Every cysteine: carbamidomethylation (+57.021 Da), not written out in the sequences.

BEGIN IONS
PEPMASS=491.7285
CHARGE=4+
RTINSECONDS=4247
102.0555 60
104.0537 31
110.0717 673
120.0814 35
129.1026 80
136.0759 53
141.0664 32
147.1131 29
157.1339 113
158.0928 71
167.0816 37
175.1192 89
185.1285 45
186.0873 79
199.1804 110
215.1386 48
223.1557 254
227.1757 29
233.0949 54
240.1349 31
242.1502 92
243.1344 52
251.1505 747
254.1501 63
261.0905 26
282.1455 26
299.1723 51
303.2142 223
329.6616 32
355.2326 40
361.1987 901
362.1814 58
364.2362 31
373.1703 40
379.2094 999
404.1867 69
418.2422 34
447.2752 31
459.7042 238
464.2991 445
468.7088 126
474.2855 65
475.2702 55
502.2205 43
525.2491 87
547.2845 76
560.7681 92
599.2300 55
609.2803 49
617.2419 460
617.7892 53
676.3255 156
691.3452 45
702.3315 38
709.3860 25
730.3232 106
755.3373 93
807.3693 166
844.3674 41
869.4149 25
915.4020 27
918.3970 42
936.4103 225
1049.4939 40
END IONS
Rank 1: KEDEDINAIEMEEDKR, very high
Formula: C79H130N22O34S
Theoretical neutral mass: 1962.8841 Da
Precursor error: +0.4 ppm
Intensity explained: 34%
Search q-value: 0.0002
Observed mass: 1962.885 Da
Interpreted peaks:
617.2419: b5
459.7042: y7-H2O²⁺
936.4103: y7
303.2142: y2
807.3693: y6
676.3255: y5
468.7088: y7²⁺
730.3232: b6
560.7681: y9²⁺
175.1192: y1
525.2491: y8²⁺
547.2845: y4
158.0928: y1-NH3
404.1867: y6²⁺
102.0555: imm. E
599.2300: b5-H2O
617.7892: y10²⁺
299.1723: internal INA
609.2803: y10-NH3²⁺
502.2205: b4
918.3970: y15²⁺
844.3674: b7
1049.4939: y8
373.1703: b3
702.3315: a6
418.2422: y3
329.6616: y5-H2O²⁺
104.0537: imm. M
240.1349: b2-H2O
915.4020: b8

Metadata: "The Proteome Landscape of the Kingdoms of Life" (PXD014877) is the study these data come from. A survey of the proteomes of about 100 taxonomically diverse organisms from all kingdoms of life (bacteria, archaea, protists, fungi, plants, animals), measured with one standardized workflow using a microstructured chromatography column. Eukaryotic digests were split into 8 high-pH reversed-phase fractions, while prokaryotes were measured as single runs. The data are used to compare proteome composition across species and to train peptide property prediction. Sample conditions: organism: Gallus gallus; fraction: high-pH fraction 7. The enzyme used for digestion was trypsin. Data were collected with HCD fragmentation on Q Exactive.